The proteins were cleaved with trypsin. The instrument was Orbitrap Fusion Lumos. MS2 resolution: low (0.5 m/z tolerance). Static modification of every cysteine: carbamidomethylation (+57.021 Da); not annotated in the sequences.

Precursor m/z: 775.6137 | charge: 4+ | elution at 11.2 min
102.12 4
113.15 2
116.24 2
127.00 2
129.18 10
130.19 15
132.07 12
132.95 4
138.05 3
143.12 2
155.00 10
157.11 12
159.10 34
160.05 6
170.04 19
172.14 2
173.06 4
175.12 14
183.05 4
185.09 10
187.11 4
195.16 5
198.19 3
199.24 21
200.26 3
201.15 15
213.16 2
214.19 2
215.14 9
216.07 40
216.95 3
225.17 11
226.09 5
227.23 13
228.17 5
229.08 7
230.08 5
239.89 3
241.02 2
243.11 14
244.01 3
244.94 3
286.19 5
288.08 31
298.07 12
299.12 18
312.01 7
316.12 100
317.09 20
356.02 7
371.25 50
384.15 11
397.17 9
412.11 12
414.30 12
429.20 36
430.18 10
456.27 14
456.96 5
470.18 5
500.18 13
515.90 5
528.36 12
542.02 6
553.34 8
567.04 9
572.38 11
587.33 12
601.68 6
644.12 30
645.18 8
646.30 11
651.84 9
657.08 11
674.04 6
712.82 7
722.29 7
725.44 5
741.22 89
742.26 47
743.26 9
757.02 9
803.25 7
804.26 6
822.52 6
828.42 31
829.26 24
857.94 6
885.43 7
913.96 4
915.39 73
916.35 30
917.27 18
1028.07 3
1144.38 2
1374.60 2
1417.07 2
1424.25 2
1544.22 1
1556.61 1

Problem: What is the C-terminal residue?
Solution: Arginine, written R.

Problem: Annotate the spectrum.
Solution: 175.12 y1+ +R; 185.09 y3++ +GH; 456.27 y4+ +S; 587.33 y5+ +M; 741.22 y7+ +PG; 371.25 y7++; 828.42 y8+ +S; 915.39 y9+ +S; 572.38 y11++ +DI; 316.12 b2+ +WE; 429.20 b3+ +I; 215.14 b3++; 157.11 y1-H2O+; 298.07 b2-H2O+; 299.12 b2-NH3+; 288.08 a2+; 159.10 immonium W; 430.18 b3+ isotope; 742.26 y7+ isotope; 916.35 y9+ isotope

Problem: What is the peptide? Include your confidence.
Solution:
1. WEIIAEDETKEAENQGLDISSPGMSGHR [secure, 99%]